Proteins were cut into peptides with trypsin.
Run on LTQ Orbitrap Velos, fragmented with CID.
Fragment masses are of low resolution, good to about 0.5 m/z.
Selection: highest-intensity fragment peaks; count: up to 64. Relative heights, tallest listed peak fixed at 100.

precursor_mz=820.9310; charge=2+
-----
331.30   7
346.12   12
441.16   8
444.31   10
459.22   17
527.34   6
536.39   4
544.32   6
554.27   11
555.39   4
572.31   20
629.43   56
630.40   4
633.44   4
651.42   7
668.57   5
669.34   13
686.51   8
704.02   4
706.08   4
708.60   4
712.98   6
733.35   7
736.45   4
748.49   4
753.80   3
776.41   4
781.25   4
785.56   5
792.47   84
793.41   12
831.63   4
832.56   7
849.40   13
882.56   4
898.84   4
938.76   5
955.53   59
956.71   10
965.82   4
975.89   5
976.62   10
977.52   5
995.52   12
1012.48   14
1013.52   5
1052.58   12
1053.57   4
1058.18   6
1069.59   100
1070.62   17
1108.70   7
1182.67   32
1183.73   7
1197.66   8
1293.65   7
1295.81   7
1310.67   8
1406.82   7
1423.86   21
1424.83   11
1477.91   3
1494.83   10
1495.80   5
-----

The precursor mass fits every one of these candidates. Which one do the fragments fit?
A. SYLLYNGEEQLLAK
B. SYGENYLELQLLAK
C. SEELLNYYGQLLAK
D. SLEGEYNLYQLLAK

Option C. The counts of b and y ions that match are 8 for A, 9 for B, 19 for C and 9 for D.

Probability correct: 0.99
Fragment annotation: [(1069.59, "y9"), (792.47, "y7"), (955.53, "y8"), (629.43, "y6"), (1182.67, "y10"), (1423.86, "b12"), (572.31, "b5 or y5"), (459.22, "b4"), (1070.62, "y9 iso1"), (1012.48, "b8"), (849.40, "b7"), (669.34, "b6-NH3"), (1052.58, "y9-NH3 or b9-NH3"), (793.41, "y7 iso1"), (995.52, "b8-NH3"), (346.12, "b3"), (1424.83, "y12"), (554.27, "b5-H2O"), (1494.83, "b13"), (444.31, "y4"), (956.71, "y8 iso1"), (1310.67, "b11"), (686.51, "b6"), (1197.66, "b10"), (441.16, "b4-H2O"), (331.30, "y3"), (1183.73, "y10 iso1"), (1293.65, "b11-NH3"), (1295.81, "y11"), (544.32, "a5"), (712.98, "y12++"), (1495.80, "b13 iso1"), (1013.52, "b8 iso1"), (630.40, "y6 iso1")]